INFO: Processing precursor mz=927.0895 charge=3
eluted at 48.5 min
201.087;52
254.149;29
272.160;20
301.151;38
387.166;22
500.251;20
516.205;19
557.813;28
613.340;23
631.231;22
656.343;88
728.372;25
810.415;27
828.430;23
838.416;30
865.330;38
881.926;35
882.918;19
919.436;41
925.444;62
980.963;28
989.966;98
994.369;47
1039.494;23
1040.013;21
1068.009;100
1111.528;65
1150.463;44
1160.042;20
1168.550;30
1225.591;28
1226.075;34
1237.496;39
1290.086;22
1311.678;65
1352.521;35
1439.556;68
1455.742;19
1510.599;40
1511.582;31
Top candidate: AEENNSGVESSGYGSPGPTWDRGANLK (probable)
Formula: C116H175N35O45 | Precursor error: -0.5 ppm | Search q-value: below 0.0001 | From protein: ATP-dependent RNA helicase A (Dhx9, O70133) | Position in protein: 122-148 | Observed mass: 2778.247 Da
Fragment annotation:
- y12, 1311.678
- y12++, 656.343
- y14, 1455.742
- y14++, 728.372
- y16++, 838.416
- y17++, 881.926
- y18++, 925.444
- y19++, 989.966
- y20++, 1039.494
- y21++, 1068.009
- y22++, 1111.528
- y23++, 1168.550
- y25++, 1290.086
- b2, 201.087
- y19-H2O++, 980.963
- y23-NH3++, 1160.042

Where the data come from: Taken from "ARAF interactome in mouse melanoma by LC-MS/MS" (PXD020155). The material is from Mus musculus. Sample details: strain: NRAS-mutated mouse melanoma cells; material: cultured melanoma cells; medium: HAM F-12 with 10% fetal bovine serum; extract: anti-ARAF immunoprecipitation, on-bead tryptic digest. The proteins had been digested by trypsin. Instrument and fragmentation method: Q Exactive HF-X, HCD.